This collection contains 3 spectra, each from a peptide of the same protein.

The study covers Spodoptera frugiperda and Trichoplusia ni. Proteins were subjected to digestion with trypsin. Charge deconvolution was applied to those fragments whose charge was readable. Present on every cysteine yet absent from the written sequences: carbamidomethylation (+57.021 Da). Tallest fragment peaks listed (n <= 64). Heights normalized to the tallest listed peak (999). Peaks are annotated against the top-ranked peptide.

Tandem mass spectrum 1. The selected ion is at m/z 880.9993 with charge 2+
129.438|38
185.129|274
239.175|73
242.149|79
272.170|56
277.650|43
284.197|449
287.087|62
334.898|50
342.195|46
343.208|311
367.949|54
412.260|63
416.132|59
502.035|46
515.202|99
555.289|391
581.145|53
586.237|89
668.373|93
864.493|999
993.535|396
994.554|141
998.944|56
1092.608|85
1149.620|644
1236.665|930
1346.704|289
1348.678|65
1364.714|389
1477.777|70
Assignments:
  185.129 b2+
  242.149 int(IQ)
  272.170 y2+
  284.197 b3+
  343.208 y3+
  555.289 y5+
  668.373 y6+
  864.493 y8+
  993.535 y9+
  994.554 b10+
  1092.608 y10+
  1149.620 y11+
  1236.665 y12+
  1346.704 y13-H2O+
  1364.714 y13+
Peptide matches: {"LAVIQSGVEPVLPDAPR": "99%"}

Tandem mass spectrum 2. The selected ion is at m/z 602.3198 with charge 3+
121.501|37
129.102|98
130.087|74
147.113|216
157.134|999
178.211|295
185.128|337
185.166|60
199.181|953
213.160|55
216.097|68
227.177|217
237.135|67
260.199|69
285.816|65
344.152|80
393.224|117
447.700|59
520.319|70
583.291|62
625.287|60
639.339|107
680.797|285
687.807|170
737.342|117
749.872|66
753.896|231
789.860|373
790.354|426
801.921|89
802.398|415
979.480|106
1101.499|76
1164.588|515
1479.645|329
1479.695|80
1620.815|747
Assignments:
  129.102 y1-H2O+
  130.087 y1-NH3+
  147.113 y1+
  157.134 a2+
  185.128 b2+
  216.097 int(NT)
  260.199 y2+
  520.319 y4+
  639.339 y11++
  753.896 y13++
  801.921 y14-H2O++
  802.398 y14-NH3++
  979.480 y8+
  1164.588 y10+
  1620.815 y14+
Peptide matches: {"AINTQLGKEENSPYIK": "99%"}

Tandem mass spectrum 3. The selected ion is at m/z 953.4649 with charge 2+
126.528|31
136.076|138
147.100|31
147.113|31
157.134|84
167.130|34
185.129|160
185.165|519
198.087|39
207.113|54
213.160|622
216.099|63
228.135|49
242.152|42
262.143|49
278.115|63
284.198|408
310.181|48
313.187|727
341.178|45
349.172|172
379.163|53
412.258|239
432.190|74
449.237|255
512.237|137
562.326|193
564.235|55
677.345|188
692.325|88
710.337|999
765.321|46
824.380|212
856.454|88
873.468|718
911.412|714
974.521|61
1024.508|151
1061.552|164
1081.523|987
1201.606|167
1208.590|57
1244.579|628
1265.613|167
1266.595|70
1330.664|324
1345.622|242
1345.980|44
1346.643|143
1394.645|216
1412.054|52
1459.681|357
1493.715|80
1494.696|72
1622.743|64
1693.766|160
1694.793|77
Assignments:
  136.076 Imm-Y
  147.113 y1+
  157.134 int(IA-CO)
  185.129 int(IA)
  185.165 a2+
  198.087 int(NT-H2O)
  213.160 b2+
  216.099 int(NT)
  262.143 y2+
  278.115 int(YN)
  284.198 b3+
  349.172 y3+
  379.163 int(YNT)
  512.237 y4+
  564.235 int(PTYSD)
  692.325 y6-H2O+
  710.337 y6+
  824.380 y7+
  911.412 y8+
  1024.508 y9+
  1081.523 y10+
  1244.579 y11+
  1345.622 y12+
  1459.681 y13+
  1622.743 y14+
  1693.766 y15+
Peptide matches: {"VIAYNTYGISNPTYSDK": "99%"}

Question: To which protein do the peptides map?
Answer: Hemolin (LOC113508005, A0A7E5X0Q0, Trichoplusia ni).